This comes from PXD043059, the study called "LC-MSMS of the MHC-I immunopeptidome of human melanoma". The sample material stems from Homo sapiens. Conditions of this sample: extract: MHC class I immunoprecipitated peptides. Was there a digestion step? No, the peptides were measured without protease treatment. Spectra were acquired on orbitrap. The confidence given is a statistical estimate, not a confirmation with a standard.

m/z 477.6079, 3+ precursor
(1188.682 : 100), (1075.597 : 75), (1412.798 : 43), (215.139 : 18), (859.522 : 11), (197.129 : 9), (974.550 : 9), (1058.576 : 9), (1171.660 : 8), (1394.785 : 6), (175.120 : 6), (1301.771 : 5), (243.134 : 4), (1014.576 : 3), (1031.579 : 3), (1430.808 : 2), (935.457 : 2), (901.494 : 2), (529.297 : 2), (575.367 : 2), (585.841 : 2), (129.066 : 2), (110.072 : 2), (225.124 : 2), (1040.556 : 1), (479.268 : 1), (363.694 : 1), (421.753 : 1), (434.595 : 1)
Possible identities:
1. EIITDRQSGKKR | 99%
PTMs: none; Elemental formula: C59H107N21O20; Calculated monoisotopic mass: 1429.8001 Da; Precursor error: +1.2 ppm; Bond coverage: 7 of 11; Source protein: Heterogeneous nuclear ribonucleoproteins A2/B1 (HNRNPA2B1, P22626); Species: Homo sapiens; Measured neutral mass: 1429.802 Da; Order not fixed by the main ion series: R6-Q7, S8-K11
Peak labels:
m/z 175.120: y1
m/z 215.139: a2
m/z 225.124: b2-H2O
m/z 243.134: b2
m/z 421.753: y7-NH3 2+
m/z 434.595: y11 3+
m/z 479.268: y8-NH3 2+
m/z 529.297: y9-H2O 2+
m/z 575.367: y5
m/z 585.841: y10-H2O 2+
m/z 859.522: y7
m/z 974.550: y8
m/z 1058.576: y9-NH3
m/z 1075.597: y9
m/z 1171.660: y10-NH3
m/z 1188.682: y10
m/z 1301.771: y11
m/z 1430.808: precursor